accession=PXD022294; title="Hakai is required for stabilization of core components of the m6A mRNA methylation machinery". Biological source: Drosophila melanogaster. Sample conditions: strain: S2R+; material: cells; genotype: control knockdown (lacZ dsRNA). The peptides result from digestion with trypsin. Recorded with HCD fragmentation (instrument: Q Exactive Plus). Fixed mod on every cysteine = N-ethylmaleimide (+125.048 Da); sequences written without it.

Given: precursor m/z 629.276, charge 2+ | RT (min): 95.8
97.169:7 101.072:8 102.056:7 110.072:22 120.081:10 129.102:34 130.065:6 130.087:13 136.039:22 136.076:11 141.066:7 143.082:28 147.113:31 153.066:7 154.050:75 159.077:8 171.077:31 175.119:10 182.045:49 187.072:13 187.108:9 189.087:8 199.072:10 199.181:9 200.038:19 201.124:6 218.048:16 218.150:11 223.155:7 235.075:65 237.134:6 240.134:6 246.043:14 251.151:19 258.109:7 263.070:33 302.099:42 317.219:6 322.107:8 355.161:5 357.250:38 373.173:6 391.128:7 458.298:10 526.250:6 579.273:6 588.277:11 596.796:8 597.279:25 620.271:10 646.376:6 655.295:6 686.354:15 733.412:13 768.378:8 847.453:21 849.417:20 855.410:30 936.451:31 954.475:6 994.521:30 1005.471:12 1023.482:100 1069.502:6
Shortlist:
* SM[+15.9949]SSYCTPLK (99%)
Modifications: oxidation on M2 | Formula: C53H84N12O19S2 | Calculated monoisotopic mass: 1256.5417 Da | Explained intensity: 41% | Backbone bonds with an ion: 7 of 9 | Protein match: Calcium-transporting ATPase sarcoplasmic/endoplasmic reticulum type (SERCA, P22700) | Location: 493-502 | Precursor neutral mass: 1256.537 Da | Stretches of unproven order: S1-M2, P8-L9
Explained peaks:
ion	m/z
y1-H2O	129.102
y1-NH3	130.087
immonium Y	136.076
y1	147.113
b2-CH4SO	171.077
b2	235.075
b3-CH4SO	258.109
b3	322.107
y3	357.250
b4-H2O	391.128
y4	458.298
p-CH4SO(2+)	597.279
p-H2O(2+)	620.271
y5	686.354
y6	849.417
y7	936.451
y8-H2O	1005.471
y8	1023.482
Likely interfering peptide: ADDVSLEDYTK/2 at m/z 628.29, with b2 187.072, b3 302.099, y4 526.250, y5 655.295, y6 768.378, y7 855.410, y8 954.475, y9 1069.502